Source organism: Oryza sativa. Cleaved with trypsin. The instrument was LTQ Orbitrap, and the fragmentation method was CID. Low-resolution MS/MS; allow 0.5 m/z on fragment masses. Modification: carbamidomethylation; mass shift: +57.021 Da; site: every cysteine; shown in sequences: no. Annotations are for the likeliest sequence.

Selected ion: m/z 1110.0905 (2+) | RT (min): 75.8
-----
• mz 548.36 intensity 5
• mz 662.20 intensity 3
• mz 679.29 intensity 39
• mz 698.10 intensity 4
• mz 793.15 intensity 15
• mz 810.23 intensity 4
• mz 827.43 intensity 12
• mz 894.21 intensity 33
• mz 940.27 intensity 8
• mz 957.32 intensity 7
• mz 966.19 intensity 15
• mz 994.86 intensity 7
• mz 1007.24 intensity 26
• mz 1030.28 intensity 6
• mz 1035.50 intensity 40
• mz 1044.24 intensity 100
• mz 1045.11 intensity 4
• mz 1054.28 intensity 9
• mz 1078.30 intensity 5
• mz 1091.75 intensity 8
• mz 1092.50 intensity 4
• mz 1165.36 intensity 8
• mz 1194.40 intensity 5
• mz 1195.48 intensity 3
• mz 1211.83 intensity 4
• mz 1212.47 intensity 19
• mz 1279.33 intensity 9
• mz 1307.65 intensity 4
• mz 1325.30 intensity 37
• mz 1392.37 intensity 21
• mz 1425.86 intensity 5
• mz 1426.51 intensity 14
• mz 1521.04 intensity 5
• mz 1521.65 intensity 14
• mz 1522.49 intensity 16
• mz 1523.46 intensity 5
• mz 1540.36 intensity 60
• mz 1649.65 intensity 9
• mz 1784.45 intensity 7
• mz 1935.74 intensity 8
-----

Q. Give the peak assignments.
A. 662.20 is y(6)-NH3, 679.29 is y(6), 698.10 is b(8), 793.15 is y(7), 810.23 is b(9)-NH3, 827.43 is b(9), 894.21 is y(8), 940.27 is b(10), 1007.24 is y(9), 1054.28 is b(11), 1078.30 is y(10), 1165.36 is y(11), 1194.40 is b(13)-H2O, 1212.47 is b(13), 1279.33 is y(12), 1307.65 is b(14)-H2O, 1325.30 is b(14), 1392.37 is y(13), 1426.51 is b(15), 1521.65 is y(14), 1522.49 is b(16)-H2O, 1540.36 is b(16), 1649.65 is y(16), 1784.45 is b(18), 1935.74 is y(19)

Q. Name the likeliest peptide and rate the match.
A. AVLNTAGAELNSAITNPFFGVL
Probability: 0.99
Next best: none

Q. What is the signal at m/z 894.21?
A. The peak at m/z 894.21 comes from y(8), that is, the last 8 residues (TNPFFGVL), charge 1+.

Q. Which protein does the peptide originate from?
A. Os02g0504500 protein (Os02g0504500, A3A769), residues 393 to 414.

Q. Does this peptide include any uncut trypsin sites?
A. Count: 0.